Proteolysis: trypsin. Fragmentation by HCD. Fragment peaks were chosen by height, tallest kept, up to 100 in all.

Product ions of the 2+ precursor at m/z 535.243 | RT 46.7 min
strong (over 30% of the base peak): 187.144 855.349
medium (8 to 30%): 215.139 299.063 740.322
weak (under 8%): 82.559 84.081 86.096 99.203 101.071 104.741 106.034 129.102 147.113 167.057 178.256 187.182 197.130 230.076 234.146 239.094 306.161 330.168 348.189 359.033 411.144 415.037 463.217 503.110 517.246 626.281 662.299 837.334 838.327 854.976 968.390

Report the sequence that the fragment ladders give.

A precursor at m/z 535.243 with charge 2+ means a neutral mass of 1068.471 Da.

y ladder, read from the C-terminal end, beginning with water plus a proton (19.018):
y1 147.113: +128.095 = K
y2 234.146: +87.033 = S
y3 348.189: +114.043 = N
y4 463.217: +115.028 = D
y5 626.281: +163.064 = Y
y6 740.322: +114.041 = N
y7 855.349: +115.027 = D
Gap from the last y ion to MH+: 214.13 = a gap (could be L/I + T, in either order)

b ladder, read from the N-terminal end, beginning with a proton (1.007):
b2 215.139: +214.132 = a gap (could be L/I + T, in either order)
b3 330.168: +115.029 = D

From these steps alone: (214.132 Da)DNYDNSK.

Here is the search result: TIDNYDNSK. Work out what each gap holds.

214.132 Da is TI, whose residues add up to 214.132.
Total: 1068.472 Da calculated, 1068.471 Da from the precursor.

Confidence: 99%
Annotation: 187.144 a2, 855.349 y7, 215.139 b2, 740.322 y6, 626.281 y5, 463.217 y4, 348.189 y3, 838.327 y7-17, 234.146 y2, 837.334 y7-18, 86.096 Imm-L/I, 230.076 int. DN, 330.168 b3, 147.113 y1, 129.102 y1-18, 197.130 b2-18, 84.081 Imm-K-17